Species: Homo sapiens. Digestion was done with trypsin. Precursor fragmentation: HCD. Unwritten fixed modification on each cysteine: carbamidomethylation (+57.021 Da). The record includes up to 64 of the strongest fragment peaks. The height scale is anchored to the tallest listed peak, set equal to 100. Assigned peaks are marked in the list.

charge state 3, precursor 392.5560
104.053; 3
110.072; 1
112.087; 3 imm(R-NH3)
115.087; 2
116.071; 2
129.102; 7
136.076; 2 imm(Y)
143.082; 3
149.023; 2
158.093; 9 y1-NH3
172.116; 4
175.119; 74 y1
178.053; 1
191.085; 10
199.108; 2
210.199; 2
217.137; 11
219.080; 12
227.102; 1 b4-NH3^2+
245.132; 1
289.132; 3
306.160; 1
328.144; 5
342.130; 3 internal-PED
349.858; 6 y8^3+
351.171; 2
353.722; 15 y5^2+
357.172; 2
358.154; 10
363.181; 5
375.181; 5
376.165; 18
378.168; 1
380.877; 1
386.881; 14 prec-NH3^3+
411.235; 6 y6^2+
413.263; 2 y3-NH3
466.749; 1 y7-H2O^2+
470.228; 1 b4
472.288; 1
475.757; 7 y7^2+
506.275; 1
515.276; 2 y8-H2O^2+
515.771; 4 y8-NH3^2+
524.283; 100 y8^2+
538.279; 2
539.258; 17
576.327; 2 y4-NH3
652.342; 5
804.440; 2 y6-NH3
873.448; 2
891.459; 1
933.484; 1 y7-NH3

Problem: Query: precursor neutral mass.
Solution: It comes to 1174.646 Da, via (m/z − 1.00728) × 3.

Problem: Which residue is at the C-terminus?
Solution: Arginine [R].

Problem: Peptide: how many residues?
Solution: 9 residues.

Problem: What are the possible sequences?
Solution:
* KPEDLYVRR, 0.99